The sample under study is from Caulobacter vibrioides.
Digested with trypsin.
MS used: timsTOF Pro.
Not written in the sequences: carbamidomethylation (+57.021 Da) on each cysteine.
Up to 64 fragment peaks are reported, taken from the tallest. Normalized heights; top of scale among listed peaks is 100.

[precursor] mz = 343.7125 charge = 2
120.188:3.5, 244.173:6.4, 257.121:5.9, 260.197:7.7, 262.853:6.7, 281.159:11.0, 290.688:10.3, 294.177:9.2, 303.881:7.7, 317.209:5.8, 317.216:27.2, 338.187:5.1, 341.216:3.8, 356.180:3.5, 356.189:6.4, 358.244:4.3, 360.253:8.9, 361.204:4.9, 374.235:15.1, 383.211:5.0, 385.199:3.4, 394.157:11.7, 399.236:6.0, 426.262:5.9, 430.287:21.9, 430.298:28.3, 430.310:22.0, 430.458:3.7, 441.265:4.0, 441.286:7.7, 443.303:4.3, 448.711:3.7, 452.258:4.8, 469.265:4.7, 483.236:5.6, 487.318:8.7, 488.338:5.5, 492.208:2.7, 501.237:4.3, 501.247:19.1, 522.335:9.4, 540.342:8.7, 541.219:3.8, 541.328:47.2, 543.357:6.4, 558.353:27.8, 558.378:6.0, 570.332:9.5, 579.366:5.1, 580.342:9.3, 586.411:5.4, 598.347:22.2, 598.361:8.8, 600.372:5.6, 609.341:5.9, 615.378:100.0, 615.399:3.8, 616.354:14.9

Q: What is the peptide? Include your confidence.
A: AGQLGLK
Posterior probability: 98%

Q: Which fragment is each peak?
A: {"260.197": "y2 +LK", "317.216": "y3 +G", "430.298": "y4 +L", "558.353": "y5 +Q", "615.378": "y6 +G", "257.121": "b3 +AGQ", "541.328": "y5-NH3", "598.361": "y6-NH3", "356.189": "internal GQLG"}

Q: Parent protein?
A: Dihydrolipoyl dehydrogenase (CA606_13660, A0A290MMP6), residues 22 to 28 (other genes whose proteins hold it: 1).

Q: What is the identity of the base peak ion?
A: The ion at m/z 615.378 is y6, corresponding to the last 6 residues (GQLGLK), charge 1+.